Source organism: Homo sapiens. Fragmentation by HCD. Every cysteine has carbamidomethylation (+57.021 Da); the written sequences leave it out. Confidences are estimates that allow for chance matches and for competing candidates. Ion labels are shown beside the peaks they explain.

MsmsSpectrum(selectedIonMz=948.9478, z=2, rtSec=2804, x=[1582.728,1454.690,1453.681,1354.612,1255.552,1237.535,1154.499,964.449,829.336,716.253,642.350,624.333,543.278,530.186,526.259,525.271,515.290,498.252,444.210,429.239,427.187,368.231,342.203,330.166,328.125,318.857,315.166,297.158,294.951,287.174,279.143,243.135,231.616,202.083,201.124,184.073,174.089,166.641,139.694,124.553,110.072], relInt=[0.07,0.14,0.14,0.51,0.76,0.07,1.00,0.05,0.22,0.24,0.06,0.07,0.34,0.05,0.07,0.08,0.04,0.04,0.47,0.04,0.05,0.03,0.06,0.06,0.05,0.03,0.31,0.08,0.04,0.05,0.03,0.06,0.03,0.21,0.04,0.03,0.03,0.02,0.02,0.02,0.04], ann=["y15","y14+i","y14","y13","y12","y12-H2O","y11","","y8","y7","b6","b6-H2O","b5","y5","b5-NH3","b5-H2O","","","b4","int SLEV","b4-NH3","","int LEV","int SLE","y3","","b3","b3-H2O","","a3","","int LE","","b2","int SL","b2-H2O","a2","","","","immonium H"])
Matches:
- NSLEVVTPEVLGESDHGN[+0.9840], high, 99%
Mods: deamidation on N18; Monoisotopic mass: 1895.8749 Da; Matched intensity: 94%; Bonds covered: 10 of 17; Protein match: DDB1- and CUL4-associated factor 10 (DCAF10, Q5QP82); Protein positions: 394-411